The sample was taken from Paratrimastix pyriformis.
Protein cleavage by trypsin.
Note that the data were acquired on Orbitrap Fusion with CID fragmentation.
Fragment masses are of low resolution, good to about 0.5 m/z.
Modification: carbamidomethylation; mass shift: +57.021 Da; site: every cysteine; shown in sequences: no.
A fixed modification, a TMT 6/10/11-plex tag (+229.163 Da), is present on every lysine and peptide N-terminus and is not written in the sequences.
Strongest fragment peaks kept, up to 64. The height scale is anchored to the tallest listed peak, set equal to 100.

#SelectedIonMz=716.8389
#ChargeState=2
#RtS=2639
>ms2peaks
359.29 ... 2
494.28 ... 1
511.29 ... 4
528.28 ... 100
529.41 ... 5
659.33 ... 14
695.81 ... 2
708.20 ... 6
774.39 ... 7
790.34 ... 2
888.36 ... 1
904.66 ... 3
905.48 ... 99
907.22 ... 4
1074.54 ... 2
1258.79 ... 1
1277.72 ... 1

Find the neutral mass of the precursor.
1431.663 Da, from (m/z − 1.00728) × 2.

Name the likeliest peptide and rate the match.
EANDMDPQQR - almost certain

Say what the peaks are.
b1 359.29 | y4-NH3 511.29 | y4 528.28 | y4 13C 529.41 | b4 659.33 | y6 774.39 | b5 790.34 | b6-NH3 888.36 | b6 905.48 | y9 1074.54